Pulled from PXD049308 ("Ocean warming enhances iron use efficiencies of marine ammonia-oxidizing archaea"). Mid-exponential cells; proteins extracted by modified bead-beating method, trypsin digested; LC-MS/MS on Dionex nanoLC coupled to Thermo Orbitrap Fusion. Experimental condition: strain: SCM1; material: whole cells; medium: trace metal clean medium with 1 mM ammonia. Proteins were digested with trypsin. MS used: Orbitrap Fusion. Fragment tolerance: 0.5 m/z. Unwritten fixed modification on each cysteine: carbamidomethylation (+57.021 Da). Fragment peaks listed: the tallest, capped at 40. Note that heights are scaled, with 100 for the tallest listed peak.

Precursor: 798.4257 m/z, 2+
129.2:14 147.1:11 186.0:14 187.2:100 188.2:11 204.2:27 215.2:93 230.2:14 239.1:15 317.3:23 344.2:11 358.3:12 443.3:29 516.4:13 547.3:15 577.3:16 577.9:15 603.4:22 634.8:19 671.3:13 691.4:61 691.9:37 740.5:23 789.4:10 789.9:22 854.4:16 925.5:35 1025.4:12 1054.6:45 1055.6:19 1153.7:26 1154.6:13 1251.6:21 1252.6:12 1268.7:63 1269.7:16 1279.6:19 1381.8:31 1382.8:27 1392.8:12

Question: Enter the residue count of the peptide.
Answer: 15 residues long.

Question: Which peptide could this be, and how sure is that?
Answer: TIIDVEANHSAQLGK, probability 99%

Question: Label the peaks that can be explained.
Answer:
  129.2 y1-H2O
  147.1 y1
  187.2 a2
  204.2 y2
  215.2 b2
  317.3 y3
  443.3 b4
  516.4 y5
  577.3 y11++
  603.4 y6
  634.8 y12++
  671.3 b6
  691.4 y13++
  740.5 y7
  789.4 parent-H2O++
  854.4 y8
  925.5 y9
  1054.6 y10
  1055.6 y10 13C
  1153.7 y11
  1154.6 y11 13C
  1251.6 y12-NH3
  1252.6 y12-NH3 13C
  1268.7 y12
  1269.7 y12 13C
  1279.6 b12
  1381.8 y13
  1382.8 y13 13C
  1392.8 b13

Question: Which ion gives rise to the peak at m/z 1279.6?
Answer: m/z: 1279.6 | Ion: b12 | Description: the first 12 residues (TIIDVEANHSAQ), charge 1+